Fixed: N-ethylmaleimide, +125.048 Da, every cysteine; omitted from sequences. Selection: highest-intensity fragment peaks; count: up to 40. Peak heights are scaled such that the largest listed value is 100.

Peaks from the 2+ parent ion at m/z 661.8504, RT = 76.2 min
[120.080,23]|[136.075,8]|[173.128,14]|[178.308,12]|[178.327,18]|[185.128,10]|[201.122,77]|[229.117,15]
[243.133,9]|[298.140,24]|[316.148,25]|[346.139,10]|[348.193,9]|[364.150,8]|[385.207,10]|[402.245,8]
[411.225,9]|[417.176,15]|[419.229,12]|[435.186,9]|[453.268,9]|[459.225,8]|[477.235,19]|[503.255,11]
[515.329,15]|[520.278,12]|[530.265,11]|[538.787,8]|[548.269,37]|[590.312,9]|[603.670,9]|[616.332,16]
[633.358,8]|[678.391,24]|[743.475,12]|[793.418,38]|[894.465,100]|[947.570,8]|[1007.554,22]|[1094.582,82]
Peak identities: imm. Y = 136.075, a2 = 201.122, b2 = 229.117, b3-18 = 298.140, b3 = 316.148, y3 = 402.245, b4-18 = 411.225, y4 = 515.329, y9-18^2+ = 538.787, y5 = 678.391, y6 = 793.418, y7 = 894.465, y8 = 1007.554, y9 = 1094.582
Candidate: DISLTDYIQVR 99%
Modified residues: none | Calculated mass: 1321.6878 Da | Error: -1.2 ppm | Matched intensity: 58% | Bonds covered: 7 of 10 | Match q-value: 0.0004 | Neutral mass: 1321.686 Da | Residues whose order the peaks leave open: D1-I2, Q9-R11

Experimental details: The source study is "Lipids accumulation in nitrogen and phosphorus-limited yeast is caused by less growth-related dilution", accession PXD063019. Organisms in this study: Yarrowia lipolytica and Rhodotorula toruloides. Cleavage enzyme: trypsin. The peptide ions were fragmented by HCD.